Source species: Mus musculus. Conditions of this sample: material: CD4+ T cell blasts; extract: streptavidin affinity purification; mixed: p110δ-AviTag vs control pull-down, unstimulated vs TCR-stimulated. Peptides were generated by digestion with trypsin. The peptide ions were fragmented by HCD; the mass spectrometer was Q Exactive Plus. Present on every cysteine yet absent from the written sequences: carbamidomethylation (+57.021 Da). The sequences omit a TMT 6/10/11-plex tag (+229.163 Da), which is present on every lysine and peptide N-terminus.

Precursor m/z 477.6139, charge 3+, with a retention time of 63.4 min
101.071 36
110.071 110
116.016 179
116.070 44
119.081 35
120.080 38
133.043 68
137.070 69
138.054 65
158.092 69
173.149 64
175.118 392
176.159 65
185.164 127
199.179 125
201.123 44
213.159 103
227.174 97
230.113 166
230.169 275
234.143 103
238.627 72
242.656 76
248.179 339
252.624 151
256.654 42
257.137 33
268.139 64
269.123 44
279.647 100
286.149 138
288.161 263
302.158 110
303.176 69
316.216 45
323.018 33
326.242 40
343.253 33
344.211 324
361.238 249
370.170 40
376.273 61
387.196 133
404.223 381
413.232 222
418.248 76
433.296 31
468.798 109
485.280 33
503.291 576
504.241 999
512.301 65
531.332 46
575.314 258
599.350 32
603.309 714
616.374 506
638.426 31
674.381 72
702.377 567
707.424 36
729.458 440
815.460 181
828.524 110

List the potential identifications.
1. NCVVLLVTQR, probability 0.99

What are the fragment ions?
m/z 101.07: imm Q
m/z 133.04: imm C(cam)
m/z 158.09: y1-NH3
m/z 175.12: y1
m/z 185.16: VL-CO internal
m/z 199.18: LL-CO internal
m/z 201.12: VT internal
m/z 213.16: VL internal
m/z 227.17: LL internal
m/z 230.11: TQ internal
m/z 230.17: cleaved tag
m/z 286.15: y2-NH3
m/z 303.18: y2
m/z 316.22: a1
m/z 326.24: VLL internal
m/z 344.21: b1
m/z 387.20: y3-NH3
m/z 404.22: y3
m/z 485.28: y4-H2O
m/z 503.29: y4
m/z 504.24: b2
m/z 575.31: a3
m/z 599.35: y5-NH3
m/z 603.31: b3
m/z 616.37: y5
m/z 674.38: a4
m/z 702.38: b4
m/z 729.46: y6
m/z 815.46: b5
m/z 828.52: y7

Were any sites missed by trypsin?
None.